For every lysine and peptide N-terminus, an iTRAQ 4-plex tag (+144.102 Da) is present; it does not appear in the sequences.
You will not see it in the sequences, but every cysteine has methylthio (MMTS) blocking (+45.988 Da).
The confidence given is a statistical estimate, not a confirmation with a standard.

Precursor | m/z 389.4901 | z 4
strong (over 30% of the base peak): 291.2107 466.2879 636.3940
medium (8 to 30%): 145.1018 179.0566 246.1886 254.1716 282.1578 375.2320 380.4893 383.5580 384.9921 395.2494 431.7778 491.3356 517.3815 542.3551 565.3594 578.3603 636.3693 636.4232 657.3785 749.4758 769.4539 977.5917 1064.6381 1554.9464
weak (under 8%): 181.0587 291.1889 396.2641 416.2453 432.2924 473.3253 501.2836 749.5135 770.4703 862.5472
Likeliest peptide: HIAVALLDSTVK [99%]
Formula: C65[13C]6H123N17[15N]2O19 | Precursor error: -4.6 ppm | Precursor neutral mass: 1553.931 Da | Stretches of unproven order: H1-I2, T10-V11
Matched peaks:
291.2107 y1+
466.2879 b3+
636.3940 b5+
1554.9464 precursor+
395.2494 b2+
749.4758 b6+
565.3594 b4+
491.3356 y3+
977.5917 b8+
578.3603 y4+
384.9921 precursor-H2O++++
254.1716 a1+
1064.6381 b9+
431.7778 b7++
473.3253 y3-H2O+
862.5472 b7+

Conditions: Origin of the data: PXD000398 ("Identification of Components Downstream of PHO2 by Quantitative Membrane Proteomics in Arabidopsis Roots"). The material is from Arabidopsis thaliana. Recorded for this sample: material: root; fraction: SCX fraction 48. Proteolysis: trypsin. Acquisition instrument: TripleTOF 5600.